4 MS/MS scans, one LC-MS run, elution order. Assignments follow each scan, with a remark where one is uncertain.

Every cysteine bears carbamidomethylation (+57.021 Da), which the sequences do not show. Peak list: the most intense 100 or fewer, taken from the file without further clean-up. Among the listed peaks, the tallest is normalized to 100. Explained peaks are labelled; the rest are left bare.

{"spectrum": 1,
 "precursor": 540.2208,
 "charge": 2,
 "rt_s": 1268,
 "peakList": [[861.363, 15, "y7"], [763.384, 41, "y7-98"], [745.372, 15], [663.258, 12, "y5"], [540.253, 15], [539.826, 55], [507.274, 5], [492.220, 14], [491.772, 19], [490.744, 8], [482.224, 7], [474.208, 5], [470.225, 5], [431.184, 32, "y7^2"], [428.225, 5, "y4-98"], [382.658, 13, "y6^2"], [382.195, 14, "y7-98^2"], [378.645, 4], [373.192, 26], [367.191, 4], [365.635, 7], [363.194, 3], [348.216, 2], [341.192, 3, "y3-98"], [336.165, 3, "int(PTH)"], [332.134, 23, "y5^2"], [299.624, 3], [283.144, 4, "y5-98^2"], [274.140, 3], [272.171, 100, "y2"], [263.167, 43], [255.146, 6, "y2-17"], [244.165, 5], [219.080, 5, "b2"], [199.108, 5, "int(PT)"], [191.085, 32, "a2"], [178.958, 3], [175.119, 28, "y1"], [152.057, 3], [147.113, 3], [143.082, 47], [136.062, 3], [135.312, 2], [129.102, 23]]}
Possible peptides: {"SMPTHSS[Phospho]PR": 0.95}
Precursor error: +0.3 ppm
Bond coverage: 5 of 8
Precursor neutral mass: 1078.427 Da

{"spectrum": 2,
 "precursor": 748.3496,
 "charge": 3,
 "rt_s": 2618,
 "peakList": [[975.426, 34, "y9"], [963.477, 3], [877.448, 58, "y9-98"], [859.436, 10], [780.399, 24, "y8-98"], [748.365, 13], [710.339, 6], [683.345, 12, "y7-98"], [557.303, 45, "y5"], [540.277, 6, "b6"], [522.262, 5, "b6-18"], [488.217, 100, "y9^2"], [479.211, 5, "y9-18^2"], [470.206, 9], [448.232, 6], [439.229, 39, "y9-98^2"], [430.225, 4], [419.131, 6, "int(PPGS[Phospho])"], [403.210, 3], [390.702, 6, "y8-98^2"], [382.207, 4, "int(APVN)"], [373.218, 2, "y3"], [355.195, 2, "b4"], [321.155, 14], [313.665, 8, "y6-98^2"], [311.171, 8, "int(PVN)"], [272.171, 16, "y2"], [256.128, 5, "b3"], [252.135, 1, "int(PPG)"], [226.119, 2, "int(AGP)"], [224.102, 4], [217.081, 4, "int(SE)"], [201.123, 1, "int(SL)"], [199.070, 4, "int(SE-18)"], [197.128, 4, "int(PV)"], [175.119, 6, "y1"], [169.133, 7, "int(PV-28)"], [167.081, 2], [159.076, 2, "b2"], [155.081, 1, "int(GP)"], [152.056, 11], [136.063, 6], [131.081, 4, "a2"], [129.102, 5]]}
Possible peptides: {"SAPVNAGPSSLASEPPGS[Phospho]PSTPR": 0.99}
Precursor error: +0.1 ppm
Bond coverage: 9 of 22
Precursor neutral mass: 2242.027 Da

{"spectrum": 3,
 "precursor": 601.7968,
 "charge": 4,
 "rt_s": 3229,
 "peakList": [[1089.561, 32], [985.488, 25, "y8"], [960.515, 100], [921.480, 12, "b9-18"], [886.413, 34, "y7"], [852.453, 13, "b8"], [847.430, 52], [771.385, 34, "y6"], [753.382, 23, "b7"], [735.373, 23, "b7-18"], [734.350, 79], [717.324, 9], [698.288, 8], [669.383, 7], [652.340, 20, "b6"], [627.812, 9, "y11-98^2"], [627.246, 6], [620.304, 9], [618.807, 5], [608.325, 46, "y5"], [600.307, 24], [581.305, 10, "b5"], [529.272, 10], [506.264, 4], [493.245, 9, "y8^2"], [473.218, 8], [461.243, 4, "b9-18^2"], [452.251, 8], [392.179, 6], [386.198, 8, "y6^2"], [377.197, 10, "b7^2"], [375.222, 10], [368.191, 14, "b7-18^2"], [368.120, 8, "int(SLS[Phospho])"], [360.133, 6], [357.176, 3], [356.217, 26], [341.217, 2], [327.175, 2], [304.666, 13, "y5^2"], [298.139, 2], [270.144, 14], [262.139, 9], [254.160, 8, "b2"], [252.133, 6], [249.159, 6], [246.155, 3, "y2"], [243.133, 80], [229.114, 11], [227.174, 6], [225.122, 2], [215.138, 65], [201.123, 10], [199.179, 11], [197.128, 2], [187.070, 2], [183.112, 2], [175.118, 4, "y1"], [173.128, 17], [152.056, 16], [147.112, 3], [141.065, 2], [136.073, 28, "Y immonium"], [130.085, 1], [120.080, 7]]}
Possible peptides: {"PRPTEATVSLS[Phospho]SLVDYPHQAR": 0.55, "PRPTEATVSLSS[Phospho]LVDYPHQAR": 0.25, "PRPTEATVS[Phospho]LSSLVDYPHQAR": 0.20}
Too few site-determining ions to place the modification firmly.
Precursor neutral mass: 2403.158 Da

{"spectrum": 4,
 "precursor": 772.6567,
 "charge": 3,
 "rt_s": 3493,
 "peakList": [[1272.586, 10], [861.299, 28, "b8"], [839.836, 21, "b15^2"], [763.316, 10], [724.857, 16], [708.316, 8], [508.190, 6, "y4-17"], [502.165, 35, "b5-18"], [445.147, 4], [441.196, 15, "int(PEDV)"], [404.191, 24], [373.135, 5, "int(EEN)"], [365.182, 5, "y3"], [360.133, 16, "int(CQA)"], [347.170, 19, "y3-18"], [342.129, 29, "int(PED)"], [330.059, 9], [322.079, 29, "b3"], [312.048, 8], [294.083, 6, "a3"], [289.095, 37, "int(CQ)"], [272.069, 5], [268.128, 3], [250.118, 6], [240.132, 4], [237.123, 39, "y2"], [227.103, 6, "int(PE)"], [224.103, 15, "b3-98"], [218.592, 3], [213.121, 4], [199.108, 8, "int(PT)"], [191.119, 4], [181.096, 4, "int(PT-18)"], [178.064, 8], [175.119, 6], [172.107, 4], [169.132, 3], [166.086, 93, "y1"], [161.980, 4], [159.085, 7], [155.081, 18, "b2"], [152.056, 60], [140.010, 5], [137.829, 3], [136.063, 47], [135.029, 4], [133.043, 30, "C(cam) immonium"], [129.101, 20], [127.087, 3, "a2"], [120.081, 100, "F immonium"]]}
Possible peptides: {"GPS[Phospho]PTPEDVSMKEENLCQAF": 0.90}
Precursor error: -0.2 ppm
Bond coverage: 7 of 19
Precursor neutral mass: 2314.948 Da

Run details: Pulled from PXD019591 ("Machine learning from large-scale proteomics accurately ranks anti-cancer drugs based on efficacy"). Source species: Homo sapiens. Recorded for this sample: material: cancer cell line. Digestion protease: trypsin. The peptides were measured on Q Exactive Plus.